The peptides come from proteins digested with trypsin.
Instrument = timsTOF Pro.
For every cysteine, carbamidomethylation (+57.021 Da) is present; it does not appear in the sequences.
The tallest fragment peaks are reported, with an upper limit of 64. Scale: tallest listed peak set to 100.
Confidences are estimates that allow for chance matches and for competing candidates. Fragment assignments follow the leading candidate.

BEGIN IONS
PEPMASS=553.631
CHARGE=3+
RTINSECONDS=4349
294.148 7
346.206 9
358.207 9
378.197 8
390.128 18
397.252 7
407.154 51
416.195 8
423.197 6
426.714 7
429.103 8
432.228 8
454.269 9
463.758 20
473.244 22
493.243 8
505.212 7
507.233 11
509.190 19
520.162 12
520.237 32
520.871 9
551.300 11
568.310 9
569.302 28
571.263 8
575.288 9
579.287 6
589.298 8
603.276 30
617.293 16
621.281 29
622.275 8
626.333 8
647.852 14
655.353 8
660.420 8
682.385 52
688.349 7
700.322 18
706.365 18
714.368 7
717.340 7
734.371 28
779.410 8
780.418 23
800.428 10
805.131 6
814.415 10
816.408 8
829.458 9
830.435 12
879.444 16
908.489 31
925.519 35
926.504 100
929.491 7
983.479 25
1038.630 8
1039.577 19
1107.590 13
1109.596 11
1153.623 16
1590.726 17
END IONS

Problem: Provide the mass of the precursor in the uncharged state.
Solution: M = (m/z − 1.00728) × 3 = 1657.871 Da.

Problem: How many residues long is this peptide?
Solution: Residue count: 14.

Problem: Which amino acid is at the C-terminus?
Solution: It is lysine (K).

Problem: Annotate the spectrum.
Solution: y(3) +IHK (397.252) | y(4) +G (454.269) | y(5) +N (568.310) | y(8) +PFL (925.519) | y(9) +L (1038.630) | y(13)^2 (779.410) | b(3) +TIY (378.197) | b(4) +E (507.233) | b(5) +N (621.281) | b(6) +L (734.371) | y(5)-NH3 (551.300) | y(8)-NH3 (908.489) | y(12)-NH3^2 (714.368) | b(5)-H2O (603.276) | b(6)-NH3 (717.340) | a(6) (706.365) | internal LPF (358.207) | internal YEN (407.154) | internal IYEN (520.237)

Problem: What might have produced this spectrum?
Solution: TIYENLPFLNGIHK [almost certain]

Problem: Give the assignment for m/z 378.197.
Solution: m/z 378.197 is identified as b(3), representing the first 3 residues (TIY), charge 1+.

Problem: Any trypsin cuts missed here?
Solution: None present.